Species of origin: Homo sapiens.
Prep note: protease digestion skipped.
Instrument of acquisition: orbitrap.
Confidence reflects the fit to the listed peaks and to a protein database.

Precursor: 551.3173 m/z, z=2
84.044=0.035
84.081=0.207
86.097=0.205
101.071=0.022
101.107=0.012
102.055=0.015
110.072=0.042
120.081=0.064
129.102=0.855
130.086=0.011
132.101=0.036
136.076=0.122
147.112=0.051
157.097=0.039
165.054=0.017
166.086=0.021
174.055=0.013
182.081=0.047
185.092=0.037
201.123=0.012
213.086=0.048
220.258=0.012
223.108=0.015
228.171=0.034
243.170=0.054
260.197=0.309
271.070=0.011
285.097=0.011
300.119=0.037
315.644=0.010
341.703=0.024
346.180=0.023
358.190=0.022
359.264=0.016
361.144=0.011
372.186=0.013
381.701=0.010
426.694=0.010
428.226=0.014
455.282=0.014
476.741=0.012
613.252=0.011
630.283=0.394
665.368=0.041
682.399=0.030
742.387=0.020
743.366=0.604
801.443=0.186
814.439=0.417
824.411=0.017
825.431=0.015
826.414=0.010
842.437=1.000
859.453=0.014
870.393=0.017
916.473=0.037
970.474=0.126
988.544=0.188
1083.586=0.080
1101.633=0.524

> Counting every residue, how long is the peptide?
10 residues.

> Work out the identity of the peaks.
y1 132.101, y2 260.197, y3 359.264, b2 185.092, b4 428.226, b6 630.283, b6²⁺ 315.644, b7 743.366, b7²⁺ 372.186, b8 842.437, y2-NH3 243.170, b6-NH3 613.252, a2 157.097, a8 814.439, VK internal 228.171, imm(K-NH3) 84.081, imm(L/I) 86.097, imm(K) 101.107

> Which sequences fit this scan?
{"SPRSSDLVKL": "99%"}

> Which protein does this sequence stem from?
Integrator complex subunit 7 (INTS7, Q9NVH2), residues 338 to 347.

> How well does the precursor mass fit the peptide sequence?
m/z (calc) = 551.3168; error = +1.0 ppm.